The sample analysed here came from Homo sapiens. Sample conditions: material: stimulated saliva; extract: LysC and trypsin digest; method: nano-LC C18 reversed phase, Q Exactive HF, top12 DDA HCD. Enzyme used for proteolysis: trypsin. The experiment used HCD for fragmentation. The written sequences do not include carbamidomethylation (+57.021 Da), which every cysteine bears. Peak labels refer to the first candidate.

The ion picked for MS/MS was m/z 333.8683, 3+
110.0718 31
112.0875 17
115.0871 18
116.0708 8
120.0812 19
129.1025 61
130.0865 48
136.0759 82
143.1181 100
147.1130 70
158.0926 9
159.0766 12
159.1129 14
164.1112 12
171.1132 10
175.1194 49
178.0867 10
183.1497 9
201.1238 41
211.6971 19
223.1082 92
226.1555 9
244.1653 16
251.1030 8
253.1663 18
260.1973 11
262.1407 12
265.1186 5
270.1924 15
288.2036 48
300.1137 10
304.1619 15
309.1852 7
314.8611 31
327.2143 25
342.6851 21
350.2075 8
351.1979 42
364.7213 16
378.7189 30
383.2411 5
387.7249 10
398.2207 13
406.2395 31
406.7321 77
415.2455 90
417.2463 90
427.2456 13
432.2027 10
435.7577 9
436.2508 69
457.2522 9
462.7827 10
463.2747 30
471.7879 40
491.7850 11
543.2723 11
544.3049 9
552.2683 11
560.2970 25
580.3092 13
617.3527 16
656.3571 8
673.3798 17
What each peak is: 147.1130 y1, 244.1653 y2, 560.2970 y4, 673.3798 y5, 415.2455 y6++, 471.7879 y7++, 314.8611 y7+++, 171.1132 b2, 327.2143 b3, 164.1112 b3++, 378.7189 b6++, 427.2456 b7++, 129.1025 y1-H2O, 130.0865 y1-NH3, 226.1555 y2-H2O, 383.2411 y3-NH3, 543.2723 y4-NH3, 656.3571 y5-NH3, 406.7321 y6-NH3++, 463.2747 y7-NH3++, 143.1181 a2, 112.0875 immonium R-NH3
Assignment: GLRLCRPK (99%)
Molecular formula: C42H78N16O10S
Mass error: +2.3 ppm
Share of listed intensity explained: 44%
Bond coverage: 6 of 7
Observed mass: 998.583 Da